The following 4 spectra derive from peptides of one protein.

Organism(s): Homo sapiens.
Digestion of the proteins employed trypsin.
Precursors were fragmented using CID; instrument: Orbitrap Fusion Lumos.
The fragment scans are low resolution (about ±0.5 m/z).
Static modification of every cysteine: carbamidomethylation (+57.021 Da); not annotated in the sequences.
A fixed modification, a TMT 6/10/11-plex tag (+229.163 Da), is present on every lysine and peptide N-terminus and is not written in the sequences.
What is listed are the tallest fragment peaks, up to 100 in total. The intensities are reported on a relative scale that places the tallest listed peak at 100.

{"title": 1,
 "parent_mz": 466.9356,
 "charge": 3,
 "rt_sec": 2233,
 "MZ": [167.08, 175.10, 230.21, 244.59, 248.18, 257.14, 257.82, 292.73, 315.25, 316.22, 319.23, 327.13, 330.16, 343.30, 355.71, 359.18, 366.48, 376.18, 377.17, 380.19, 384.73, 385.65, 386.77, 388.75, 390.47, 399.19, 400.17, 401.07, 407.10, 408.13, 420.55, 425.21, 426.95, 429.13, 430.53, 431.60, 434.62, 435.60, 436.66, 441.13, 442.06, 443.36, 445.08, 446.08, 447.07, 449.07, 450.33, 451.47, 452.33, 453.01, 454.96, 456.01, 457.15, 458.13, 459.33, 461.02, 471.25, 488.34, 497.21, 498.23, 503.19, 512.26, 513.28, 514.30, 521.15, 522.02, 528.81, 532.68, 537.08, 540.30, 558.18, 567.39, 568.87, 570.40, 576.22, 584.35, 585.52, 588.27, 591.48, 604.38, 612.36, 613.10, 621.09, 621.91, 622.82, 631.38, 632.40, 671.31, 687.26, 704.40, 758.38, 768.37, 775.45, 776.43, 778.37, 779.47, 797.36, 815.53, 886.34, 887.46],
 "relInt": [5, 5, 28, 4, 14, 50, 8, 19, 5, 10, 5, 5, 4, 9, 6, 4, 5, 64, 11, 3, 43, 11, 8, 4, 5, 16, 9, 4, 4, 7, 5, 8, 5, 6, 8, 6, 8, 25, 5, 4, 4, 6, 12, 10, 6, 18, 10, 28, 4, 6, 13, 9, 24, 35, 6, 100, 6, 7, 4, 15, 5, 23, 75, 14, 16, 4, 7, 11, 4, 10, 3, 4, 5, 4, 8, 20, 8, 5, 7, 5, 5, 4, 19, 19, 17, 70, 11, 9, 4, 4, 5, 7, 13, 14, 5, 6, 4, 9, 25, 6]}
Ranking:
#1 IGACPSAHK (prob. 99%)
Labelled peaks: 257.14: y5^3 or y2^2 | 292.73: y3^2 | 315.25: a1 | 316.22: b4^2 | 343.30: b1 | 376.18: y1 | 377.17: y1+i | 384.73: y5^2 | 461.02: parent-H2O^3 | 471.25: b3 | 512.26: b8^2 | 513.28: y2 | 514.30: y2+i | 528.81: y8^2 | 584.35: y3 | 585.52: y3+i | 631.38: b4 | 632.40: b4+i | 671.31: y4 | 768.37: y5 | 815.53: b6 | 886.34: b7 | 887.46: b7+i

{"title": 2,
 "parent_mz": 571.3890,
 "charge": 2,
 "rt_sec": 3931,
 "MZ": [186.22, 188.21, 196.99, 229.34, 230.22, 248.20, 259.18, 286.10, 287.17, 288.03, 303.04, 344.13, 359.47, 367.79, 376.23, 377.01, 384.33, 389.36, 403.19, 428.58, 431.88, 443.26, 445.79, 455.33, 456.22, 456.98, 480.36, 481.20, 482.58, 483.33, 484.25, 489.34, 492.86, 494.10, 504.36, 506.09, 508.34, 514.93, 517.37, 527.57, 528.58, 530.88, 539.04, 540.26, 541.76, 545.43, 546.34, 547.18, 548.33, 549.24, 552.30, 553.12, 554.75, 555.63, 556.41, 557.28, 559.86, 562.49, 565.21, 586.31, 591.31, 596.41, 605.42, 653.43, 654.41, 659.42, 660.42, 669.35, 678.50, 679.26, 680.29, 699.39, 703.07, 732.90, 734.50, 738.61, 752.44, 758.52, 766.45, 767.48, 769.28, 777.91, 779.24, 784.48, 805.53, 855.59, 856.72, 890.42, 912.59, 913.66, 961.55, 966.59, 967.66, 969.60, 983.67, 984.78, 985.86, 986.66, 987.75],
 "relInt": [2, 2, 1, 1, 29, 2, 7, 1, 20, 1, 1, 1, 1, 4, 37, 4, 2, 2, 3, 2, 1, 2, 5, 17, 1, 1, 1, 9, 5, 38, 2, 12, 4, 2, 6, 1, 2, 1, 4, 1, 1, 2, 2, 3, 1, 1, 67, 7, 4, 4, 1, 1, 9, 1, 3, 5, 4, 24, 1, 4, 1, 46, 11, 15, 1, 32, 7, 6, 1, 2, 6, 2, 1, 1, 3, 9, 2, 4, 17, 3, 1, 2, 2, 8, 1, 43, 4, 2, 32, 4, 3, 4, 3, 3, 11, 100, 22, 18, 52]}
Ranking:
#1 GPVLGLK (prob. 99%)
Labelled peaks: 259.18: a1 | 287.17: b1 | 376.23: y1 | 384.33: b2 | 455.33: a3 | 483.33: b3 | 484.25: b3+i | 489.34: y2 | 546.34: y3 | 547.18: y3+i | 562.49: parent-H2O^2 | 596.41: b4 | 653.43: b5 | 654.41: b5+i | 659.42: y4 | 660.42: y4+i | 758.52: y5 | 766.45: b6 | 767.48: b6+i | 855.59: y6 | 856.72: y6+i

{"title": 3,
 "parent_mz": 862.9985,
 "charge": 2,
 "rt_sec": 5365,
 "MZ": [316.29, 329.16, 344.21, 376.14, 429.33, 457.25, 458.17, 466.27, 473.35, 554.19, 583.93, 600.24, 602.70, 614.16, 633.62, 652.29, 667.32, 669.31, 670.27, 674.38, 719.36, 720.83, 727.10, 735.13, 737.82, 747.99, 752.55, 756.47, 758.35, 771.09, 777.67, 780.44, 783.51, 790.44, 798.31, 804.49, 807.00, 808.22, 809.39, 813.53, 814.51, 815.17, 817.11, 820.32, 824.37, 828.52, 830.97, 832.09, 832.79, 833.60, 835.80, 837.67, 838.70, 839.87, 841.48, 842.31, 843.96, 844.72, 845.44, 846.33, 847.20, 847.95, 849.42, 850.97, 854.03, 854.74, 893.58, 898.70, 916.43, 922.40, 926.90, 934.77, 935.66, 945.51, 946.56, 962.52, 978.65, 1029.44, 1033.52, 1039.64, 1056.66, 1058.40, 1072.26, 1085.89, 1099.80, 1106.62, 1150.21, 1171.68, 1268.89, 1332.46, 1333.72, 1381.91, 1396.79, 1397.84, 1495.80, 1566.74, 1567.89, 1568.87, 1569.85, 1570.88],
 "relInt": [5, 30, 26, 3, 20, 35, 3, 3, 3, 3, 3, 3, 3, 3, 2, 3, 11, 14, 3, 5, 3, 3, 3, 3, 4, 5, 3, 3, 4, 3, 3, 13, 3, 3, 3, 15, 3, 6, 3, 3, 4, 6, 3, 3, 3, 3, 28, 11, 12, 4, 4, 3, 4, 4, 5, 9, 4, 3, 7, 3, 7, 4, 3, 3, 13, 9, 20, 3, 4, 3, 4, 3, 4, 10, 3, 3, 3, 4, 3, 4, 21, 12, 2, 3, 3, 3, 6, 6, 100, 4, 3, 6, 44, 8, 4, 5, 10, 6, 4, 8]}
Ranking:
#1 NIPLLLYPQDGPR (prob. 99%)
Labelled peaks: 316.29: a1 | 329.16: y3 | 344.21: b1 | 429.33: a2 | 457.25: b2 | 458.17: b2+i | 652.29: y6-NH3 | 667.32: b4 | 669.31: y6 | 670.27: y6+i | 752.55: a5 | 780.44: b5 | 854.03: parent-H2O^2 | 854.74: parent-NH3^2 | 893.58: b6 | 945.51: y8 | 946.56: y8+i | 1039.64: b7-NH3 | 1056.66: b7 | 1058.40: y9 | 1171.68: y10 | 1268.89: y11 | 1396.79: b10 | 1397.84: b10+i

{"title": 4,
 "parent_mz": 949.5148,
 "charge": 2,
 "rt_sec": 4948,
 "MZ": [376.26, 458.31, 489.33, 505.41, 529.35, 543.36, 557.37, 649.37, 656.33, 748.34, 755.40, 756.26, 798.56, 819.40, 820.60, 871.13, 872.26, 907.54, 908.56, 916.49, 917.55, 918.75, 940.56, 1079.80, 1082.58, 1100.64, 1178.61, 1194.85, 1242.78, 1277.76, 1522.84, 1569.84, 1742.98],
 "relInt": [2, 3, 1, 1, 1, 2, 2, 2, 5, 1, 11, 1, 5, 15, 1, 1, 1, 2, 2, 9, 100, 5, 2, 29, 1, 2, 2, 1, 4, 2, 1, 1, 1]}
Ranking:
#1 VEVM(+15.99)DPSFVCLK (prob. 99%)
Labelled peaks: 376.26: y1 | 458.31: b2 | 489.33: y2 | 529.35: a3 | 557.37: b3 | 649.37: y3 | 819.40: b5 | 820.60: b5+i | 916.49: b6 | 1079.80: y7 | 1522.84: b11

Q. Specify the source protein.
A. Prosaposin (PSAP, P07602).

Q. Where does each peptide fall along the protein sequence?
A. GPVLGLK (17-23), NIPLLLYPQDGPR (174-186), VEVMDPSFVCLK (467-478), IGACPSAHK (479-487).

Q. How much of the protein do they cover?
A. The coverage comes to 41 of 524 residues, or 8%.